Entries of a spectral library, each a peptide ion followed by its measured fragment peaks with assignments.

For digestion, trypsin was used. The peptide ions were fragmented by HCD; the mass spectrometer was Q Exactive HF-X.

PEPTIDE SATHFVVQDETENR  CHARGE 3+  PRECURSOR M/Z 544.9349
101.073 103 immonium Q
102.057 59 immonium E
129.104 131
143.120 267
147.115 107
166.089 999
171.115 122
175.122 183 y1
183.152 124
211.147 72
226.159 79
230.088 197
231.102 97
244.169 624
247.115 242
289.164 101 y2
308.170 102
418.211 86 y3
421.237 202
487.271 90
488.274 94
512.784 63
519.260 259 y4
535.287 60
601.313 81
602.316 106
628.389 67
643.329 306 b6
648.305 111 y5
687.362 99
742.402 149 b7
763.333 255 y6
781.382 78
829.447 75
830.445 80
841.465 962
845.382 152
874.366 70 y7-NH3
891.396 64 y7
917.457 179
Certainty: firm, 99%